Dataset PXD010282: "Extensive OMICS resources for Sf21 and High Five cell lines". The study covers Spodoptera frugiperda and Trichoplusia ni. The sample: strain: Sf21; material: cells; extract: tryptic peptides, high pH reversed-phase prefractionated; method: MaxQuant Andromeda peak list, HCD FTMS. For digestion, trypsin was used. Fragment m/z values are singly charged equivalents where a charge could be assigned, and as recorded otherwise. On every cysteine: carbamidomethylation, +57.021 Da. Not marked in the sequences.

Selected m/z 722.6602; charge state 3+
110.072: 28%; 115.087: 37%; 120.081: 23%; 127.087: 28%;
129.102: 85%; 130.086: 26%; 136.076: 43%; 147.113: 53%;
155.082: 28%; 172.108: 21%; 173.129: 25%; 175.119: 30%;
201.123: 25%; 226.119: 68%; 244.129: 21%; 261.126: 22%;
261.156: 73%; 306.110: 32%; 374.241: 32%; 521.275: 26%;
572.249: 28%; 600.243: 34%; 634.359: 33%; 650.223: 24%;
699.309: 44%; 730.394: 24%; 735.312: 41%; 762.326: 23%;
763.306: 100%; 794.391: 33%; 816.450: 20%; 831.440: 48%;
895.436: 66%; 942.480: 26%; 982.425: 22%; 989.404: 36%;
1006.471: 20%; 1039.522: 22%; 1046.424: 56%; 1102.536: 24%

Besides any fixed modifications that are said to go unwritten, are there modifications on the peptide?
Yes (oxidation on M3 and oxidation on M15).

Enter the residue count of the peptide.
Its length is 18 residues.

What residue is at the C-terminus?
K = lysine.

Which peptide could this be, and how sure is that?
* LSM[+15.9949]DHYPEGPQTCLM[+15.9949]INK (99%)

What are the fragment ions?
147.113 [y1] | 261.156 [y2] | 374.241 [y3] | 521.275 [y4] | 634.359 [y5] | 794.391 [y6] | 895.436 [y7] | 201.123 [b2] | 600.243 [b5] | 763.306 [b6] | 989.404 [b8] | 1046.424 [b9] | 129.102 [y1-H2O] | 130.086 [y1-NH3] | 244.129 [y2-NH3] | 730.394 [y6-CH4SO] | 831.440 [y7-CH4SO] | 1006.471 [y8-NH3] | 1102.536 [y9-H2O] | 699.309 [b6-CH4SO] | 982.425 [b9-CH4SO] | 173.129 [a2] | 572.249 [a5] | 735.312 [a6] | 127.087 [GP-CO internal] | 155.082 [GP internal] | 226.119 [PQ internal] | 261.126 [LM[+15.9949] internal] | 110.072 [H immonium] | 136.076 [Y immonium]

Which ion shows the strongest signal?
What appears at m/z 763.306 is b6, namely the first 6 residues (LSMDHY), charge 1+.

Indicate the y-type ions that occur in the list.
y1, y2, y3, y4, y5, y6 and y7.